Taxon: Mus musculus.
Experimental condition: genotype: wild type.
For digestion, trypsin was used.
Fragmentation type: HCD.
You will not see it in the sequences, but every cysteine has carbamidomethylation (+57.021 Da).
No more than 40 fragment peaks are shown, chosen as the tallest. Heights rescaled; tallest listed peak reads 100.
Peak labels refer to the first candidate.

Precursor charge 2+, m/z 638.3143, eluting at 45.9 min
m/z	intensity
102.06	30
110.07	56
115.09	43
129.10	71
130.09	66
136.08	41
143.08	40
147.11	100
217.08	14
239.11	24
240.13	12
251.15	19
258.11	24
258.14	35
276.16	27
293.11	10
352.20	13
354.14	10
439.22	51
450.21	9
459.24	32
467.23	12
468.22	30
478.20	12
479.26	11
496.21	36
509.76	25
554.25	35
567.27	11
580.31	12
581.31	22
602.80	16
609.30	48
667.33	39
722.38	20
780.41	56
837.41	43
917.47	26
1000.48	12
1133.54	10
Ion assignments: 147.11 is y1 +K, 276.16 is y2 +E, 439.22 is y3 +Y, 554.25 is y4 +D, 667.33 is y5 +I, 780.41 is y6 +L, 917.47 is y7 +H, 459.24 is y7 2+, 509.76 is y8 2+ +T, 1133.54 is y9 +D, 567.27 is y9 2+, 602.80 is y10 2+ +A, 143.08 is b2 +AA, 258.11 is b3 +D, 496.21 is b5 +TH, 609.30 is b6 +L, 722.38 is b7 +I, 837.41 is b8 +D, 1000.48 is b9 +Y, 129.10 is y1-H2O, 130.09 is y1-NH3, 258.14 is y2-H2O, 478.20 is b5-H2O, 115.09 is a2, 468.22 is a5, 581.31 is a6, 217.08 is DT internal, 239.11 is TH internal, 251.15 is HL internal, 293.11 is YE internal, 352.20 is THL internal, 354.14 is DTH internal, 467.23 is DTHL internal, 479.26 is HLID internal, 102.06 is Imm-E, 110.07 is Imm-H, 136.08 is Imm-Y
Peptide: AADTHLIDYEK
Posterior probability: 99%
PTMs: none
Molecular formula: C56H86N14O20
Error: -0.2 ppm
Intensity explained: 97%
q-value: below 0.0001
From protein: Ectonucleoside triphosphate diphosphohydrolase 5 (Entpd5, Q9WUZ9)
Location: 335-345
Taxon: Mus musculus
Precursor neutral mass: 1274.614 Da
Order taken from the database: none